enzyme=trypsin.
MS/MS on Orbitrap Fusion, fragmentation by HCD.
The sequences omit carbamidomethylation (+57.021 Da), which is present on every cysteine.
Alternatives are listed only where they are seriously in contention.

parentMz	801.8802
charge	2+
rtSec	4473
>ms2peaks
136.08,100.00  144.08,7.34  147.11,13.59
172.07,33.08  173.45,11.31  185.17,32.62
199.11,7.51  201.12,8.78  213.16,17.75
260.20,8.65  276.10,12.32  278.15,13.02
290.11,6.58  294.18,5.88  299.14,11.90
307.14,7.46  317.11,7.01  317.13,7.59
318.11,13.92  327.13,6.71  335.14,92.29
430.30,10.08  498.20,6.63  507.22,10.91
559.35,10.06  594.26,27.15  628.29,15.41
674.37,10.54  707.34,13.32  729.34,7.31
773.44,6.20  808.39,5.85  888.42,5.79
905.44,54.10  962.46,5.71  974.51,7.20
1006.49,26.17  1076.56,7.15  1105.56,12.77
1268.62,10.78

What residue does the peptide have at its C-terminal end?
K = lysine.

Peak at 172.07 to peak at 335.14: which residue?
A residue mass of 163.06, that of tyrosine (Y), matches the observed gap of 163.07.

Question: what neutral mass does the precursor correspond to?
With 1.00728 as the proton mass, (m/z − 1.00728) × 2 = 1601.746 Da.

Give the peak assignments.
- 147.11: y1
- 278.15: y2
- 507.22: y4
- 594.26: y5
- 707.34: y6
- 808.39: y7
- 905.44: y8
- 1006.49: y9
- 1105.56: y10
- 1268.62: y11
- 172.07: b2
- 335.14: b3
- 498.20: b4
- 888.42: y8-17
- 317.13: b3-18
- 318.11: b3-17
- 144.08: a2
- 307.14: a3
- 199.11: int TP
- 201.12: int VT
- 299.14: int YY-28
- 317.11: int SND
- 327.13: int YY
- 628.29: int PTLSND
- 136.08: imm. Y

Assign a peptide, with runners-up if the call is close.
NGYYVTPTLSNDMK
Chance of being right: 99%